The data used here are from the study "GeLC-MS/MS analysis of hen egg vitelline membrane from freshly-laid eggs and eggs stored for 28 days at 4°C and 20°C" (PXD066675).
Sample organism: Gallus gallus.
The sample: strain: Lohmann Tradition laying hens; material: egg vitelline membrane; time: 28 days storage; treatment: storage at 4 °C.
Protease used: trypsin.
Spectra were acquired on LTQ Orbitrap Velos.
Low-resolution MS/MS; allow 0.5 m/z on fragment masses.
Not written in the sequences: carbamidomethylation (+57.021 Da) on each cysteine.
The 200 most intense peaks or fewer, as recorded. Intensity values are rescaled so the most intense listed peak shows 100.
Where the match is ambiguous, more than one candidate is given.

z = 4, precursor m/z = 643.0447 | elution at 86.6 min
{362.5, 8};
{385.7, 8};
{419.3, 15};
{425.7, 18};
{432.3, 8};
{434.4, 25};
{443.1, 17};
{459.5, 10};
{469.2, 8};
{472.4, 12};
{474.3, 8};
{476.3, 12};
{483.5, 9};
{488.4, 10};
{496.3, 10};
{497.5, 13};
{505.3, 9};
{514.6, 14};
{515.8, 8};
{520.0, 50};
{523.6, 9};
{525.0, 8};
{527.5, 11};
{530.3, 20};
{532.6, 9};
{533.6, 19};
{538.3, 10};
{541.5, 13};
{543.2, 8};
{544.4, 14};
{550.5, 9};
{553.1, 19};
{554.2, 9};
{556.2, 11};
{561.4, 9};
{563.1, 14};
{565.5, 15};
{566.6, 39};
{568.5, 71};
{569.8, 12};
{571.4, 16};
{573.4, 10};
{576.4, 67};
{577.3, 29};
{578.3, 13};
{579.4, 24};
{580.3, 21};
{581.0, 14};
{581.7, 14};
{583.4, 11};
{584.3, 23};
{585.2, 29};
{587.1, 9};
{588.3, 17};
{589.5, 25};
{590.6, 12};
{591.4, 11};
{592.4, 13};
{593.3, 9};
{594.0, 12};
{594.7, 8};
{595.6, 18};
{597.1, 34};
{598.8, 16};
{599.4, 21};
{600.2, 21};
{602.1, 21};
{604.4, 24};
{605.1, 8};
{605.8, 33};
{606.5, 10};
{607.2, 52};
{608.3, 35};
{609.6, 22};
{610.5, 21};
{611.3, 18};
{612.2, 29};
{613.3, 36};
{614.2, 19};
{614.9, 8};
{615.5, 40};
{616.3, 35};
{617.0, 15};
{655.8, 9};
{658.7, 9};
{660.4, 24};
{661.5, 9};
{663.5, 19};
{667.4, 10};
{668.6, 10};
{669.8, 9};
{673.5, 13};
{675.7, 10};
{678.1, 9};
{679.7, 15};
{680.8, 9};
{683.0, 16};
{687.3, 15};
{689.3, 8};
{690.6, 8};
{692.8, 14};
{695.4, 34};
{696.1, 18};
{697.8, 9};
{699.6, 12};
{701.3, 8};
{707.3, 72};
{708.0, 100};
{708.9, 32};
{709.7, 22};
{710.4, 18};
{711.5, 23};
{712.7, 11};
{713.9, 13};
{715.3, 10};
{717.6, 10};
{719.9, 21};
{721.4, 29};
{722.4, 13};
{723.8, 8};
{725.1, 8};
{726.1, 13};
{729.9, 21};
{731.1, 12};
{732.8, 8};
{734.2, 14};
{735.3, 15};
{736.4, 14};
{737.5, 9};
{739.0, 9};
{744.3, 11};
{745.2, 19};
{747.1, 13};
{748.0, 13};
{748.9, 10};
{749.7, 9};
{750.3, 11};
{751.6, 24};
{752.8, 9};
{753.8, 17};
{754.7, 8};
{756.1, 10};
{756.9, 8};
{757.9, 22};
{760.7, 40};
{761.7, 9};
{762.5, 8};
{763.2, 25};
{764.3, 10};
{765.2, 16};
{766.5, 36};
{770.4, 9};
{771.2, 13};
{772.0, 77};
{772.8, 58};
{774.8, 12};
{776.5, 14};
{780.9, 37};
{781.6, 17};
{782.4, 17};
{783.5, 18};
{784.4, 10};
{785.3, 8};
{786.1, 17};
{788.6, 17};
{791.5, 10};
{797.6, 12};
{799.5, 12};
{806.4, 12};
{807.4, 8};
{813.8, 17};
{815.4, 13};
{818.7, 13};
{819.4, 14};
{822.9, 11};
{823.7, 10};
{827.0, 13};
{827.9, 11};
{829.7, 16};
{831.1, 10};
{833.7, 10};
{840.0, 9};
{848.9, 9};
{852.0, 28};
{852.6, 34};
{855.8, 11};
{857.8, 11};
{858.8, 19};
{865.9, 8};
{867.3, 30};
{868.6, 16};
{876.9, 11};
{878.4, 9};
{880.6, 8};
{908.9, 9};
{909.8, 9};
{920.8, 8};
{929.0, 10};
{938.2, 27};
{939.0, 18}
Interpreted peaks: 707.3 (y11^2), 772.0 (y12^2 +E), 568.5 (y13^3 +C), 419.3 (b3 +RFD), 695.4 (b5 +FE), 867.3 (b7 +GD), 766.5 (b12^2), 520.0 (y8^2 or y4)
Potential peptides: {"RFDFEGDCEYVLIQNYCGRK": "99%"}
Mods: only the fixed ones
Error: -1.1 ppm
Explained intensity: 11%
Backbone bonds with an ion: 6 of 19
Organism: Gallus gallus
Residues the ladder does not order: R1-D3, F4-E5, G6-D7, Y10-L12, I13-K20